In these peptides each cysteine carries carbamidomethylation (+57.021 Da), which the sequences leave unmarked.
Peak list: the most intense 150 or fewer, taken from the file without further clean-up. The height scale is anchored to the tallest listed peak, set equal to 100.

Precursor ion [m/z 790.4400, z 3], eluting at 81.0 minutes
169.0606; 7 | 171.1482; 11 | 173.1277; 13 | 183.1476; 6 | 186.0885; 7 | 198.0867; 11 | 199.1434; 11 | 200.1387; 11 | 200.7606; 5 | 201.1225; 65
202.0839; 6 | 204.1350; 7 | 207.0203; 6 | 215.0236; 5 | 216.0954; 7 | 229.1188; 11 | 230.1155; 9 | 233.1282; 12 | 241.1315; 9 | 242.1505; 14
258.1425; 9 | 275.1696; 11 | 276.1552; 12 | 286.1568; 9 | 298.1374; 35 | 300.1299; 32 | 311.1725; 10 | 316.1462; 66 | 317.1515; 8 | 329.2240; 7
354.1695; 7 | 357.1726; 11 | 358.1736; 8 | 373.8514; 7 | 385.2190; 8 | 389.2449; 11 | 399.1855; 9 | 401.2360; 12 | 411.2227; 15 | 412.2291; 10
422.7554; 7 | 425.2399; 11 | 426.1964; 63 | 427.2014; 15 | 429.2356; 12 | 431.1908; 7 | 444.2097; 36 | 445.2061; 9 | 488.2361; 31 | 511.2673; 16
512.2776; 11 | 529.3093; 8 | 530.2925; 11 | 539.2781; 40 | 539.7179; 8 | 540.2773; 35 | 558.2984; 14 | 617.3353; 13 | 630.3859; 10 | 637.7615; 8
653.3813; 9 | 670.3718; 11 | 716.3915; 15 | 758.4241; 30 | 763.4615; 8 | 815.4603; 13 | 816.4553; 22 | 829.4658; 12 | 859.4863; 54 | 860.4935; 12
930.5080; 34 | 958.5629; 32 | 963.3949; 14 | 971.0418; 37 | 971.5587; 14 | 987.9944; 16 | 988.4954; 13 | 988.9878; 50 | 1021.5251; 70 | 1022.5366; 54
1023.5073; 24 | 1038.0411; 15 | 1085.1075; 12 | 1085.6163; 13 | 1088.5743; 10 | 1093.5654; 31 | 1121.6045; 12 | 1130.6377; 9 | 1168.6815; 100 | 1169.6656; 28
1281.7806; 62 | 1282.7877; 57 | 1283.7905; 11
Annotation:
  276.1552 y(2) +EK
  389.2449 y(3) +I
  630.3859 y(5) +QL
  859.4863 y(7) +TQ
  958.5629 y(8) +V
  1281.7806 y(11) +PLL
  971.0418 y(17)++
  1085.1075 y(19)++ +DL
  201.1225 b(2) +IS
  316.1462 b(3) +D
  429.2356 b(4) +L
  530.2925 b(5) +T
  1088.5743 b(10)
  258.1425 y(2)-H2O
  298.1374 b(3)-H2O
  411.2227 b(4)-H2O
  512.2776 b(5)-H2O
  173.1277 a(2)
  358.1736 int. TQQ
  431.1908 int. STQN
  317.1515 b(3) isotope
  860.4935 y(7) isotope
  1085.6163 y(19)++ isotope
  1282.7877 y(11) isotope
  1283.7905 y(11) 2nd isotope
Likeliest peptide: ISDLTSTQNKPLLVTQQLIEK
Confidence in the match: fairly confident
Next best: none found
Mods: none
Chemical formula: C104H181N27O35
Calculated mass: 2368.3213 Da
Error: -9.8 ppm
Backbone bonds with an ion: 10 of 20
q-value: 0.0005
Organism: Saccharomyces cerevisiae
Measured neutral mass: 2368.298 Da
Order taken from the database: I1-S2, S6-K10, P11-L13, T15-Q16, Q17-L18, E20-K21

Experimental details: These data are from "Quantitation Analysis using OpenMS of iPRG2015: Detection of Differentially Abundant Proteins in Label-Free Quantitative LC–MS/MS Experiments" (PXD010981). Taxonomy: Saccharomyces cerevisiae. Proteins were digested with trypsin. Fragment spectra were generated by HCD and measured on Q Exactive.